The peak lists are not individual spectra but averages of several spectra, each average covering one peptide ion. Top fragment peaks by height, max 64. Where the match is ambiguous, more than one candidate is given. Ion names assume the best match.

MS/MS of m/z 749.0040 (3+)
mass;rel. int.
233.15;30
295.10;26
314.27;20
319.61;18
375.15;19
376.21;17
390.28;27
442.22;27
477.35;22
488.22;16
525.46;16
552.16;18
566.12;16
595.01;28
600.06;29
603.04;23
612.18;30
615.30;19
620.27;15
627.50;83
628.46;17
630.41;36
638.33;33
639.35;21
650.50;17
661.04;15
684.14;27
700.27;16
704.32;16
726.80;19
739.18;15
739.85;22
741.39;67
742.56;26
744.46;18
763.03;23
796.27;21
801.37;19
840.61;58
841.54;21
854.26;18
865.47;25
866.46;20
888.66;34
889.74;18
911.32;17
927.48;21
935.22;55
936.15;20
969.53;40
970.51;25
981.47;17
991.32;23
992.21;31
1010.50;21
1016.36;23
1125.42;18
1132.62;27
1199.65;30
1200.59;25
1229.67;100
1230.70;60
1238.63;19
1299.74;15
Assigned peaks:
295.10  b_2
314.27  y_5++
442.22  b_3
612.18  b_5-H2O
615.30  y_10++
627.50  y_5
628.46  y_5 13C
630.41  b_5
741.39  y_6
742.56  y_6 13C
840.61  y_7
841.54  y_7 13C
969.53  y_8
970.51  y_8 13C
1016.36  b_8
1132.62  y_9
1229.67  y_10
1230.70  y_10 13C
Leading candidate: M[Oxidation]M[Oxidation]FSTPC[Carbamidomethyl]EPYEVNPILER
Assignment confidence: 0.99
Modifications: oxidation on M1, oxidation on M2 and carbamidomethylation on C7 | Molecular formula: C97H149N23O32S3 | Bonds covered: 9 of 17 | From protein: Citrate synthase (gltA, P0ABH7) | Residues the ladder does not order: S4-T5, P6-E8, P14-R18

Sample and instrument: Taxonomy: Escherichia coli. Precursor fragmentation: HCD. Expect fragment mass errors of up to 0.5 m/z.